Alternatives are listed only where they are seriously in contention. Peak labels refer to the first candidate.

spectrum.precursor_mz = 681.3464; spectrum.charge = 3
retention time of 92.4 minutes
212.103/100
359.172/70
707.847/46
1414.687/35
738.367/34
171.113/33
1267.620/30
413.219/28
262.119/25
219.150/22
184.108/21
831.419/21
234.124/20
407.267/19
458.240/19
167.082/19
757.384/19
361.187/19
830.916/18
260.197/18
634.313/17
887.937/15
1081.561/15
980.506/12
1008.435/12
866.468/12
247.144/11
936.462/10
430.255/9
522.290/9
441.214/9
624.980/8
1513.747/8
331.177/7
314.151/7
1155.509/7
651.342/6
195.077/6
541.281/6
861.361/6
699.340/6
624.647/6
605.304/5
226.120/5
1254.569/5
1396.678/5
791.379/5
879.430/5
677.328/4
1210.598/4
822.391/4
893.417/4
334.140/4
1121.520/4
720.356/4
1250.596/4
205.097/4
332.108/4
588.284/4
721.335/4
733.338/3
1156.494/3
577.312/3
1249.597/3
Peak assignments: y2 at 260.20; y3 at 407.27; y4 at 522.29; y5 at 651.34; y6 at 738.37; y7 at 866.47; y8 at 980.51; y9 at 1081.56; y9^2 at 541.28; y10 at 1210.60; y11 at 1267.62; y11^2 at 634.31; y12 at 1414.69; y12^2 at 707.85; y13 at 1513.75; y13^2 at 757.38; y14^2 at 830.92; y15^2 at 887.94; y16^2 at 936.46; y16^3 at 624.65; b2 at 171.11; y6-H2O at 720.36; y6-NH3 at 721.34; y11-NH3 at 1250.60; y12-H2O at 1396.68; y12-NH3^2 at 699.34; y15-NH3^2 at 879.43; PN-CO internal at 184.11; FG internal at 205.10; PN internal at 212.10; FV-CO internal at 219.15; NF-CO internal at 234.12; FV internal at 247.14; NF internal at 262.12; SED internal at 332.11; FGE internal at 334.14; PNF internal at 359.17; NFV internal at 361.19; PNFV internal at 458.24; y16^3 isotope at 624.98; y14^2 isotope at 831.42
Possible sequences:
  VAPNFVFGETNKSEDFLK | 0.99
Monoisotopic mass: 2041.0157 Da
Mass error: +0.8 ppm
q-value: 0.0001
Order not fixed by the main ion series: V1-A2, L17-K18

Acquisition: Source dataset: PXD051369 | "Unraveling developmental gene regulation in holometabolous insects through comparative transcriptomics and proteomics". Organism(s): Bombyx mori. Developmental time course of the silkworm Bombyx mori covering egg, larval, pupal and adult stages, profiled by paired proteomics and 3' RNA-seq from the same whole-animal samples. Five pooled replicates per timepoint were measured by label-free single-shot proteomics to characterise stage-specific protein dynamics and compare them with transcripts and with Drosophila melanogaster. The sample: material: whole animal; time: egg, freshly laid (white); stage: egg. Digest: trypsin. Fragmentation: HCD; instrument: Orbitrap Exploris 480.